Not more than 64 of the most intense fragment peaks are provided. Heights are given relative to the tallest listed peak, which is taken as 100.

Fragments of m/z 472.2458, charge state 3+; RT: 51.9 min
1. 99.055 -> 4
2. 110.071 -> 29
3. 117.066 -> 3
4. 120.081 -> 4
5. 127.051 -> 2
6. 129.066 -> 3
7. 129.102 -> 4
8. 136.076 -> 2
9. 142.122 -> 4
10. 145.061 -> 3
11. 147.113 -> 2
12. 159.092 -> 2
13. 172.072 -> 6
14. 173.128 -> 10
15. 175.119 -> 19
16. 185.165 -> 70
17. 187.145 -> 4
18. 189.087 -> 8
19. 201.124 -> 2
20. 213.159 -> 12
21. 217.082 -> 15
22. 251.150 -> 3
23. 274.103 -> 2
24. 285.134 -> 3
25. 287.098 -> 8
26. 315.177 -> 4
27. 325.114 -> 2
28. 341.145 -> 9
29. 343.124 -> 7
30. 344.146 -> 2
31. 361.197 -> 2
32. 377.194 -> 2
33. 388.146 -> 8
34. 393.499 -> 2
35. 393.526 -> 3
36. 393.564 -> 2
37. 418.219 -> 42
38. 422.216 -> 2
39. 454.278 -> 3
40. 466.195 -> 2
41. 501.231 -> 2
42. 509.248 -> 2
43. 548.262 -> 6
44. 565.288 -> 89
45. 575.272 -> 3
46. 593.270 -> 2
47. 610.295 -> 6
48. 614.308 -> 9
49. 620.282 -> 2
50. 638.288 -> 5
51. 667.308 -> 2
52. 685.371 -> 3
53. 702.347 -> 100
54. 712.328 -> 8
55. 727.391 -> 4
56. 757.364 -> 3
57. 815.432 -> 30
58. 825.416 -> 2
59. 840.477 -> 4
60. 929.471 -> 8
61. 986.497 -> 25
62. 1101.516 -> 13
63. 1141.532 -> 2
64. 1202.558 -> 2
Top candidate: VLTDGNLHFGWR - 0.99
PTMs: none; Formula: C65H95N19O17; Observed mass: 1413.716 Da; Residues whose order the peaks leave open: V1-L2
Annotated peaks: 110.071 [imm. H] | 120.081 [imm. F] | 159.092 [imm. W] | 172.072 [int(GN)] | 175.119 [y1+] | 185.165 [a2+] | 189.087 [int(TD-CO)] | 213.159 [b2+] | 217.082 [int(TD)] | 251.150 [int(LH)] | 274.103 [int(TDG)] | 285.134 [int(HF)] | 287.098 [int(DGN)] | 361.197 [y2+] | 388.146 [int(TDGN)] | 418.219 [y3+] | 422.216 [int(GNLH)] | 548.262 [y4-NH3+] | 565.288 [y4+] | 593.270 [y10-NH3++] | 702.347 [y5+] | 815.432 [y6+] | 929.471 [y7+] | 986.497 [y8+] | 1101.516 [y9+] | 1202.558 [y10+]

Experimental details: Organism of origin: Schistosoma mansoni. The sample: material: esophageal fragment; time: adult, 45 days after mouse infection. Digestion was done with trypsin.